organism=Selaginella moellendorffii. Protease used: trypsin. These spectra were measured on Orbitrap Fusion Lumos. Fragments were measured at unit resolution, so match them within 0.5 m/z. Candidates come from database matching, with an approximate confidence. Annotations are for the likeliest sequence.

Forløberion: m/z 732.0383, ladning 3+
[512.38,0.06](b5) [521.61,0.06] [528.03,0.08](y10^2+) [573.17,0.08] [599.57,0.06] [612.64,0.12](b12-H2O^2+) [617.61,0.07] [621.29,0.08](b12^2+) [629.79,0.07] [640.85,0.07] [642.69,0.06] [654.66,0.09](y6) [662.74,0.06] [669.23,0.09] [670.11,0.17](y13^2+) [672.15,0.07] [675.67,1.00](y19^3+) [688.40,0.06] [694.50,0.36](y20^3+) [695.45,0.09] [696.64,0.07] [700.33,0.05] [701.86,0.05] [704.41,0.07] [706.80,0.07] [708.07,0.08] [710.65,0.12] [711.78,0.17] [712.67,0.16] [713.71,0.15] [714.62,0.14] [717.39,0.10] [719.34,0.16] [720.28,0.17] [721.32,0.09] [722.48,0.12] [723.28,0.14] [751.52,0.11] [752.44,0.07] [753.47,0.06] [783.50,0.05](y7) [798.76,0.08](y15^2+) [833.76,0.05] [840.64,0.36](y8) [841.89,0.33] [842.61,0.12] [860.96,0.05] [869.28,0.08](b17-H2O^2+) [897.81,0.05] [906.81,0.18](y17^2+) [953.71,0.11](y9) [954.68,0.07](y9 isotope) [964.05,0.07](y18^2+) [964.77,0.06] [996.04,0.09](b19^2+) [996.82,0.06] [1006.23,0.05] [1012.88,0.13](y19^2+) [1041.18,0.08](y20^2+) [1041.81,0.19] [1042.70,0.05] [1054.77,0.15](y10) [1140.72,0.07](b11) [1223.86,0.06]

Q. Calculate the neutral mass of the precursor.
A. 2193.093 Da, which is the difference m/z − 1.00728 multiplied by 3.

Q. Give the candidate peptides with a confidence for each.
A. LGPDESEQGQVTIGETIVHGK
Est. probability: 99%

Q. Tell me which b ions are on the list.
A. b5, b11, b12 and b19.